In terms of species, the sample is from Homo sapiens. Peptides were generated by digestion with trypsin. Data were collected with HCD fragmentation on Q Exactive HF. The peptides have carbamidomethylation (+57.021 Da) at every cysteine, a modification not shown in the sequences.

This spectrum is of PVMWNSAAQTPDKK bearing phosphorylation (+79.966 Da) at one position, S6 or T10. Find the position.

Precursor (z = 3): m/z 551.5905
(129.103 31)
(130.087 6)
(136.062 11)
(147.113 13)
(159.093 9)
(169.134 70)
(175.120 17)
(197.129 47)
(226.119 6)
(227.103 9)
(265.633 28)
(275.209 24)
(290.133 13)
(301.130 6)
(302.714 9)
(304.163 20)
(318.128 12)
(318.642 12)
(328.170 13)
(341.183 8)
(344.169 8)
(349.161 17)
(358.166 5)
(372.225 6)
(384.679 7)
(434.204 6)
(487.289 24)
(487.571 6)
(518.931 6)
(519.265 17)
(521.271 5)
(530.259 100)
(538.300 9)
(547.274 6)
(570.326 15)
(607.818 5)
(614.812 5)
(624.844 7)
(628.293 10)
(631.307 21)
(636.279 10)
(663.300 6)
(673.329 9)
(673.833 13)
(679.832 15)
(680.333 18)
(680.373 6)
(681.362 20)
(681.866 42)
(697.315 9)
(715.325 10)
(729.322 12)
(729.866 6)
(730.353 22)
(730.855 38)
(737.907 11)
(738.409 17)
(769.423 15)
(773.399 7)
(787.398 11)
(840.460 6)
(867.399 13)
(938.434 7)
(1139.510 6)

The modification resides on T10; written in full, PVMWNSAAQT[Phospho]PDKK. T10 fits b6 at 715.325, y7 at 867.399 and y8 at 938.434; the alternative, S6, fails to.

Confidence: very high
Assignments:
169.134  a2
197.129  b2
129.103  y1-H2O
275.209  y2
487.289  y4
680.333  y12-H3PO4²⁺ 13C
769.423  y7-H3PO4
570.326  y5-H3PO4
679.832  y12-H3PO4²⁺
867.399  y7
147.113  y1
328.170  b3
628.293  b5
715.325  b6
697.315  b6-H2O
159.093  imm(W)
341.183  internal PDK
938.434  y8
434.204  y7²⁺
130.087  y1-NH3
663.300  y11²⁺
372.225  y3-H2O
840.460  y8-H3PO4
1139.510  y10
518.931  parent-H3PO4³⁺
521.271  y10-H3PO4²⁺